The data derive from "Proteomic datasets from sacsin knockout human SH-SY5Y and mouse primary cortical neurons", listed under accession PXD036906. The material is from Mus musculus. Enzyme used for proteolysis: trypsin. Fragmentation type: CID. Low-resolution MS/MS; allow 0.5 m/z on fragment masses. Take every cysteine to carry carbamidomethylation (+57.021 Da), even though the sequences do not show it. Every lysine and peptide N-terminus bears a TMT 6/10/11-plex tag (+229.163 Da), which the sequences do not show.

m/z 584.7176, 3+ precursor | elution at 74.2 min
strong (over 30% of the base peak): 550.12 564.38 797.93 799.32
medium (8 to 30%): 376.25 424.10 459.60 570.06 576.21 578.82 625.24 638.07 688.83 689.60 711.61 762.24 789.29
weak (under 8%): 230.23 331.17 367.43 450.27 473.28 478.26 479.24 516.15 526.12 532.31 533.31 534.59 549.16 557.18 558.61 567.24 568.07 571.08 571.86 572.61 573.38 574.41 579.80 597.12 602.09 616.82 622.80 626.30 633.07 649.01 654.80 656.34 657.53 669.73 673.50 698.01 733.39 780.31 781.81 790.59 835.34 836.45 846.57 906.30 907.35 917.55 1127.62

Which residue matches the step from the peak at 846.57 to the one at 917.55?
Gap of 70.98 observed, consistent with residue mass 71.04 for alanine (A).

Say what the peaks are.
376.25: y1 +K | 733.39: y2 +K | 846.57: y3 +L | 424.10: y3²⁺ | 917.55: y4 +A | 459.60: y4²⁺ | 1127.62: y6 +PL | 564.38: y6²⁺ | 638.07: y7²⁺ +F | 711.61: y8²⁺ +F | 331.17: b1 +T | 478.26: b2 +F | 625.24: b3 +F | 835.34: b5 +PL | 688.83: b8²⁺ +ALK | 578.82: precursor-H2O³⁺ | 479.24: b2+i | 836.45: b5+i

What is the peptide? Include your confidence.
1. TFFPLALKK - 99%

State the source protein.
Zinc finger C2HC domain-containing protein 1A (Zc2hc1a, Q8BJH1), residues 25 to 33.

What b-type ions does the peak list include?
b1, b2, b3, b5 and b8.

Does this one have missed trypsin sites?
missed=1; after K8.

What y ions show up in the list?
y1, y2, y3, y4, y6, y7 and y8.